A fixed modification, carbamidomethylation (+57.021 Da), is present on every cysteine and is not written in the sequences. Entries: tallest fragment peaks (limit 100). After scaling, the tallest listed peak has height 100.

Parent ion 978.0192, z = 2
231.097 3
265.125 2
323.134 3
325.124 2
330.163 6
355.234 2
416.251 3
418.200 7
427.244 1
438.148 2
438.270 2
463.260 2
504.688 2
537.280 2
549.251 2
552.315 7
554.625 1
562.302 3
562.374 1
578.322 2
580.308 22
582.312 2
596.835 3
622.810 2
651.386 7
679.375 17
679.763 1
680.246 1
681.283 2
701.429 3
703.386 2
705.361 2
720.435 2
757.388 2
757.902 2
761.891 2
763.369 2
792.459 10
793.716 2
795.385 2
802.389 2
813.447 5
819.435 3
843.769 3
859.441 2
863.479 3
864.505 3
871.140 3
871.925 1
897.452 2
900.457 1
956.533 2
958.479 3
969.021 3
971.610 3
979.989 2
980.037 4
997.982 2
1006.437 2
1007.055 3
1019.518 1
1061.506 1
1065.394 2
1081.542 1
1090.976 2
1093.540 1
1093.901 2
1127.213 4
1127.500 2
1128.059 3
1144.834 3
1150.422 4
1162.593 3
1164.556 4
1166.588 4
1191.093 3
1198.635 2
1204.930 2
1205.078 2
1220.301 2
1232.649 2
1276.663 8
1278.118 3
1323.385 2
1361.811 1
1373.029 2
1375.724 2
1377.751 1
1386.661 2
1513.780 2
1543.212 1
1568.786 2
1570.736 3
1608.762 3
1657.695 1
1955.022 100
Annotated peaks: b2 (231.097), b3 (330.163), y3 (418.200), y4 (549.251), a5 (552.315), b5-H2O (562.302), b5 (580.308), b11++ (596.835), a6 (651.386), b6 (679.375), y6 (763.369), b7 (792.459), y14++ (813.447), y7-NH3 (859.441), prec-H2O++ (969.021), y11 (1276.663), y12 (1375.724), prec (1955.022)
Top hit: TEVLHVLADTLTLMNER - 0.99
Monoisotopic mass: 1954.0194 Da
Error: +2.3 ppm
Intensity explained: 54%
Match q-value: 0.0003
Species: Mus musculus
Measured neutral mass: 1954.024 Da
Order not shown by the fragments: T1-E2, L4-H5, A8-L11, T12-L13, N15-R17

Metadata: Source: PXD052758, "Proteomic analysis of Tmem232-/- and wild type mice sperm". Material from Mus musculus was analysed. Sample details: material: sperm from caudal epididymis; time: 8 weeks old; multiplexed genotypes: Tmem232 knockout and wild type. Digestion of the proteins employed trypsin. Mass spectrometer used: timsTOF Pro. The software merged each recognised isotope cluster into one peak at charge 1.